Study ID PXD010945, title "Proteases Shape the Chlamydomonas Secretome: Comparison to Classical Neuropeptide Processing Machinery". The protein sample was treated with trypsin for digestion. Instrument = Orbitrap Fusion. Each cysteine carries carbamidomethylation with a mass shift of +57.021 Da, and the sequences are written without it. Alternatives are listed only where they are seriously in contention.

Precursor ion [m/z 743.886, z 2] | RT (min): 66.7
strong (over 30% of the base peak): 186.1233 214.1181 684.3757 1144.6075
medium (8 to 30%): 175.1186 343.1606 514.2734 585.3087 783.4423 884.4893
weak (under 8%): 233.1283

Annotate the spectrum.
* 175.1186 = y1
* 514.2734 = y5
* 585.3087 = y6
* 684.3757 = y7
* 783.4423 = y8
* 884.4893 = y9
* 1144.6075 = y11
* 214.1181 = b2
* 343.1606 = b3
* 186.1233 = a2

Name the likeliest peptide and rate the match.
1) NVEPYTVVAGNPAR (prob. 0.99)

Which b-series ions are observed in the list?
b2 and b3.

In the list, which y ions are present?
y1, y5, y6, y7, y8, y9 and y11.

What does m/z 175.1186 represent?
That peak, m/z 175.1186, is y1: the last residue (R), charge 1+.

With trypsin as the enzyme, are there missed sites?
No, none.